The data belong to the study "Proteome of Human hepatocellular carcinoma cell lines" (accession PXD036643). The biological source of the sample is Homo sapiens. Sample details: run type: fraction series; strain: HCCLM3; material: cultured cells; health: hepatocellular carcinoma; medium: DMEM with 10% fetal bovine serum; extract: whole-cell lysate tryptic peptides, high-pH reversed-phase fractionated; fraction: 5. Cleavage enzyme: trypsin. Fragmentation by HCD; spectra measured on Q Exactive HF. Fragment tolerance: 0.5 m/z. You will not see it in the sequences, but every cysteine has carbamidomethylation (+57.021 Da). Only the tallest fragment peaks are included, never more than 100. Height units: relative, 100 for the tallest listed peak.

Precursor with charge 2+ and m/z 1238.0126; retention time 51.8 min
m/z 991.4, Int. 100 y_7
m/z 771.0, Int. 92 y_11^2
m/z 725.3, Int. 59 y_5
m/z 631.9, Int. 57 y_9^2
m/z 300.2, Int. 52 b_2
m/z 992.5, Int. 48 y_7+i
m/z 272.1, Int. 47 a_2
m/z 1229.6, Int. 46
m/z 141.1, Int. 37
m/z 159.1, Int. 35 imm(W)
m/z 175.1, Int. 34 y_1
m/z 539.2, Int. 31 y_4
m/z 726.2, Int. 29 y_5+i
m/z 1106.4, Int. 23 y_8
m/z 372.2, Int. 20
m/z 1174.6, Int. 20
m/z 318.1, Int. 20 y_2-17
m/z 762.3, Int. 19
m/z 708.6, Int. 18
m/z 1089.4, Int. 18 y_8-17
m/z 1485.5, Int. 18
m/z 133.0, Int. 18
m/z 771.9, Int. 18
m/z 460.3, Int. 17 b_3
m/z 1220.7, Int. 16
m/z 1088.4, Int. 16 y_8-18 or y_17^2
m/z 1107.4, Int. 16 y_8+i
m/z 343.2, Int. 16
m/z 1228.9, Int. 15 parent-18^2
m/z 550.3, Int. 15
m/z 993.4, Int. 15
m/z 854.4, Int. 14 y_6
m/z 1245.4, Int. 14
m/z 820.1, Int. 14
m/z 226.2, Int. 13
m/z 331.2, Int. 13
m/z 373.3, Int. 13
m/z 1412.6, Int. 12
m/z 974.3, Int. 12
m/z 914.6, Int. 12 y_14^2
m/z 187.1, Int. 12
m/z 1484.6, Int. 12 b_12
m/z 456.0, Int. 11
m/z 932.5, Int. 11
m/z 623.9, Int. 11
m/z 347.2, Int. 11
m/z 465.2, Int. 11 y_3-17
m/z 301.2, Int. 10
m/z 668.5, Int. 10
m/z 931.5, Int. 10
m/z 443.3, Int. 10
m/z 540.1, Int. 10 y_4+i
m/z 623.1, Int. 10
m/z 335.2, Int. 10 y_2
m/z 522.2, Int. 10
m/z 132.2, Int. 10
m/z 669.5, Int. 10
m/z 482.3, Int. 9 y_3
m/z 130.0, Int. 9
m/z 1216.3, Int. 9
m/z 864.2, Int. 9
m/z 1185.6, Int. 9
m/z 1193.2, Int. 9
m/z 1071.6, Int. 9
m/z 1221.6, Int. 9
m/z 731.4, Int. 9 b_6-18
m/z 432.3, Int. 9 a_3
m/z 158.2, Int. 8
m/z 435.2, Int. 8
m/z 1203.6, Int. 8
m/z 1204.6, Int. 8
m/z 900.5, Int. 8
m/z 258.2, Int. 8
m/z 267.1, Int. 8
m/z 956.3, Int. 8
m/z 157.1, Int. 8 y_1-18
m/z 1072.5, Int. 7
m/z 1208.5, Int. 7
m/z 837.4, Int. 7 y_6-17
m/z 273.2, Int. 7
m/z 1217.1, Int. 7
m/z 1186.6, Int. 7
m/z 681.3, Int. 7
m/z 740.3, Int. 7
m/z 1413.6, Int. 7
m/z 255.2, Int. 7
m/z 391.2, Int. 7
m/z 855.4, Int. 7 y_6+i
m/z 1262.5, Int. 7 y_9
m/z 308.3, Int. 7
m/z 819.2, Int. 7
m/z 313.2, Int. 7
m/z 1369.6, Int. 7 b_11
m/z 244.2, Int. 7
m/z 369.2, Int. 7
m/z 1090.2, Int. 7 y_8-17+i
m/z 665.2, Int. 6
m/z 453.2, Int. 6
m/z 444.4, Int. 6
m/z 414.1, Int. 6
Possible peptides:
1. LWCSTTADYDRDHEWGFCR - 0.99
Mods: only the fixed ones | Elemental formula: C107H147N31O34S2 | Precursor mass error: -2.5 ppm | Intensity explained: 53% | Backbone bonds with an ion: 13 of 18 | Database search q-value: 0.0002 | From protein: Cation-independent mannose-6-phosphate receptor (IGF2R, P11717) | Species: Homo sapiens | Observed mass: 2474.011 Da